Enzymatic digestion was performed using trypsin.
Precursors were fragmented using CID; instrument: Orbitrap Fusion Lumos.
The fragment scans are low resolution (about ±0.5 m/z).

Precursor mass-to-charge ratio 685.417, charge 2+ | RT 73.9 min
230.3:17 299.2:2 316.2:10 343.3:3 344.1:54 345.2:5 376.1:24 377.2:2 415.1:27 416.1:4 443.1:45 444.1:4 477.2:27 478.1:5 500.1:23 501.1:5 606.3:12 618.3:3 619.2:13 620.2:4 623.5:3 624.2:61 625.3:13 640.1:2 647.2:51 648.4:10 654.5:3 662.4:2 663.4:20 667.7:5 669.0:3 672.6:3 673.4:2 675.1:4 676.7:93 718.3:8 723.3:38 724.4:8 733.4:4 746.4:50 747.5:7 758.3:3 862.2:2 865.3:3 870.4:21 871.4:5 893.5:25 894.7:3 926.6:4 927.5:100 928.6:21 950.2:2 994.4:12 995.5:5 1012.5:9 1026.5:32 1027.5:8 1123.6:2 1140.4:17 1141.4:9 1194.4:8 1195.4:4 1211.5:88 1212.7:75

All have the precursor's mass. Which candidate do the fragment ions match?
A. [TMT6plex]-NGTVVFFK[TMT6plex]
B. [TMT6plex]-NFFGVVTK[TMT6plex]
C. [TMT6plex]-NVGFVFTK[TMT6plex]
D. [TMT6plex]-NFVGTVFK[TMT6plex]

It's C: [TMT6plex]-NVGFVFTK[TMT6plex].

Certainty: very strong, 99%
Labelled peaks:
y1: 376.1
y2: 477.2
y3: 624.2
y4: 723.3
y5: 870.4
y6: 927.5
y7: 1026.5
b1: 344.1
b2: 443.1
b3: 500.1
b4: 647.2
b5: 746.4
b6: 893.5
b7: 994.4
a1: 316.2
a2: 415.1
a4: 619.2
a5: 718.3
a6: 865.3
parent-H2O++: 676.7
y1 M+1: 377.2
b2 M+1: 444.1
y2 M+1: 478.1
b3 M+1: 501.1
y3 M+1: 625.3
b4 M+1: 648.4
y4 M+1: 724.4
b5 M+1: 747.5
y5 M+1: 871.4
b6 M+1: 894.7
y6 M+1: 928.6
b7 M+1: 995.5
y7 M+1: 1027.5